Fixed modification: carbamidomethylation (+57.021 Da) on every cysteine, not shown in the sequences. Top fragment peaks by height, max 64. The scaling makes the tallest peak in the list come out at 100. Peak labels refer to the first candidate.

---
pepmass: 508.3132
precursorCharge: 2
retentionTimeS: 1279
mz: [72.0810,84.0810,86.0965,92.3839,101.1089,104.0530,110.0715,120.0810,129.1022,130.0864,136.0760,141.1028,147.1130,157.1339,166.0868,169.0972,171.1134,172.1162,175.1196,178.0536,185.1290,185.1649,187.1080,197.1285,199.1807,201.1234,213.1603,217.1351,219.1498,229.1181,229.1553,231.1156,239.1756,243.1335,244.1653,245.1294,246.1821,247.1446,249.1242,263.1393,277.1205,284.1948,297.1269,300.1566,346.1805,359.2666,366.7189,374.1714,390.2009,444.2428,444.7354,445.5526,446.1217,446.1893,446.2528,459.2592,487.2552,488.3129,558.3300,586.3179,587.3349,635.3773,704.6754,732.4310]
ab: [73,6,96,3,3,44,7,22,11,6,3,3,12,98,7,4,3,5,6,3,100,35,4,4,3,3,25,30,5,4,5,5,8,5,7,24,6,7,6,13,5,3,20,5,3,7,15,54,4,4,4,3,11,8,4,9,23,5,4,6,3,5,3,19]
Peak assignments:
| m/z | ion |
|---|---|
| 72.0810 | immonium V |
| 84.0810 | immonium K-NH3 |
| 86.0965 | immonium L/I |
| 101.1089 | immonium K |
| 120.0810 | immonium F |
| 129.1022 | y1-H2O |
| 130.0864 | y1-NH3 |
| 147.1130 | y1 |
| 157.1339 | a2 |
| 185.1290 | b2 |
| 185.1649 | int. LV-CO |
| 197.1285 | int. VP |
| 213.1603 | int. LV |
| 217.1351 | int. PF-CO |
| 229.1553 | y2-NH3 |
| 243.1335 | int. EI |
| 245.1294 | int. PF |
| 246.1821 | y2 |
| 249.1242 | int. FE-CO |
| 277.1205 | int. FE |
| 284.1948 | b3 |
| 359.2666 | y3 |
| 366.7189 | y6++ |
| 374.1714 | int. PFE |
| 390.2009 | int. FEI |
| 487.2552 | int. PFEI |
| 488.3129 | y4 |
| 635.3773 | y5 |
| 732.4310 | y6 |
Putative peptide: ALVPFEIVK (secure)
PTMs: none | Molecular formula: C50H82N10O12 | Calculated mass: 1014.6114 Da | Neutral mass: 1014.612 Da | Stretches of unproven order: A1-L2

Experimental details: The proteins had been digested by trypsin. Fragment spectra were generated by HCD and measured on Q Exactive.